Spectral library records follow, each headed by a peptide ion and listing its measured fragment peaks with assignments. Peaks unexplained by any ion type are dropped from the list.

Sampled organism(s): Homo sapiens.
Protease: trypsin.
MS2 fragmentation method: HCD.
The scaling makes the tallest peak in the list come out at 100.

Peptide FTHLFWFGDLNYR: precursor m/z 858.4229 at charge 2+
120.081,5.4 <F immonium>
136.076,3.2 <Y immonium>
158.093,3.4 <y1-NH3>
159.092,7.7 <W immonium>
175.119,22.1 <y1>
221.129,4.4 <a2>
223.155,27.8 <internal-HL-CO>
228.134,3.0 <internal-LN>
233.165,2.6 <internal-LF-CO>
239.114,13.2 <internal-TH>
251.150,28.6 <internal-HL>
261.160,3.4 <internal-LF>
278.113,2.0 <internal-NY>
306.160,3.5 <internal-FW-CO>
320.123,3.4 <internal-FGD>
321.155,6.8 <y2-NH3>
334.155,5.0 <internal-FW>
334.187,2.8 <internal-THL-H2O>
338.182,5.5 <y2>
352.199,7.5 <internal-THL>
358.188,2.2 <a3>
368.172,38.7 <b3-H2O>
386.182,87.8 <b3>
398.219,6.7 <internal-HLF>
435.198,7.7 <y3-NH3>
452.225,4.9 <y3>
471.271,15.8 <a4>
481.255,4.2 <b4-H2O>
499.266,24.8 <b4>
506.203,1.7 <internal-WFGD>
565.309,53.6 <y4>
618.339,7.2 <a5>
628.322,4.5 <b5-H2O>
646.335,6.0 <b5>
680.334,4.3 <y5>
720.332,2.2 <y6-NH3>
734.364,4.3 <y11++>
737.358,25.0 <y6>
832.416,2.9 <b6>
867.396,3.6 <y7-NH3>
884.425,43.4 <y7>
979.480,2.2 <b7>
1053.480,4.7 <y8-NH3>
1070.505,68.0 <y8>
1199.561,2.5 <y9-H2O>
1217.573,100.0 <y9>
1313.635,3.3 <y10-NH3>
1330.657,48.6 <y10>
1467.719,4.5 <y11>
Posterior probability: 0.99

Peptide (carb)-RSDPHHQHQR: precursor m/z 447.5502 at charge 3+
110.072,44.3 <H immonium>
175.119,14.7 <y1>
303.178,4.4 <y2>
353.181,25.7 <y5++>
385.143,16.1 <b3-NH3>
402.173,100.0 <b3>
421.709,29.7 <y6++>
440.235,15.7 <y3>
461.726,5.6 <y7-NH3++>
470.237,43.2 <y7++>
551.271,6.2 <y4-NH3>
568.296,27.3 <y4>
608.289,2.5 <a5>
636.287,8.3 <b5>
688.327,4.7 <y5-NH3>
705.352,52.5 <y5>
Posterior probability: 0.99

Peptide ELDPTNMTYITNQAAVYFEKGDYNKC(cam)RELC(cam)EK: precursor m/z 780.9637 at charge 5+
101.071,11.2 <Q immonium>
104.053,16.7 <M immonium>
120.081,17.3 <F immonium>
129.102,16.6 <y1-H2O>
136.076,100.0 <Y immonium>
171.113,6.3 <internal-AV>
215.139,51.0 <a2>
216.098,15.8 <internal-TN>
225.124,32.4 <b2-H2O>
243.109,15.9 <internal-NQ>
243.134,25.6 <b2>
313.151,12.9 <internal-PTN>
314.146,5.2 <internal-NQA>
340.150,26.0 <b3-H2O>
344.157,7.0 <internal-TNQ>
358.161,11.1 <b3>
385.183,4.8 <internal-NQAA>
437.206,4.8 <b4-H2O>
510.202,5.1 <internal-NMTY>
670.304,13.2 <b6>
700.326,12.0 <y10++>
770.363,29.5 <y18+++>
786.348,16.3 <y12++>
794.040,40.2 <y19+++>
801.342,12.1 <b7>
836.725,13.5 <y20+++>
874.742,26.2 <y21+++>
884.382,15.0 <b8-H2O>
908.420,64.1 <y22+++>
914.919,14.5 <y14++>
946.116,19.1 <y23+++>
946.455,37.5 <y23+++ 13C>
988.454,18.6 <y15++>
1000.472,24.8 <y24+++>
1065.454,16.3 <b9>
1066.457,16.4 <b9 13C>
1069.985,47.6 <y16++>
1119.525,27.5 <y17++>
1155.038,25.8 <y18++>
1155.540,42.3 <y18++ 13C>
1190.554,18.8 <y19++>
1254.585,4.9 <y20++>
1362.126,10.7 <y22++>
Posterior probability: 0.99

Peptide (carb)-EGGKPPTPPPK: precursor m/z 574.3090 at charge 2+
129.102,100.0 <y1-H2O>
145.061,10.8 <a1>
147.113,6.5 <y1>
173.056,16.8 <b1>
226.155,5.1 <y2-H2O>
230.077,6.0 <b2>
243.145,20.5 <internal-GGK>
244.166,33.0 <y2>
278.150,5.4 <internal-PPT-H2O>
287.099,3.8 <b3>
296.161,8.6 <internal-PPT>
323.207,6.2 <y3-H2O>
340.197,2.9 <internal-GGKP>
341.219,45.6 <y3>
346.672,3.1 <b7-H2O++>
367.217,10.6 <y7++>
398.167,3.1 <b4-NH3>
438.271,62.3 <y4>
512.247,7.9 <b5>
539.319,5.6 <y5>
592.272,3.0 <b6-NH3>
636.375,8.3 <y6>
692.337,13.2 <b7-H2O>
710.348,21.0 <b7>
715.417,6.5 <y7-H2O>
733.426,93.0 <y7>
975.570,9.5 <y10>
Posterior probability: 0.99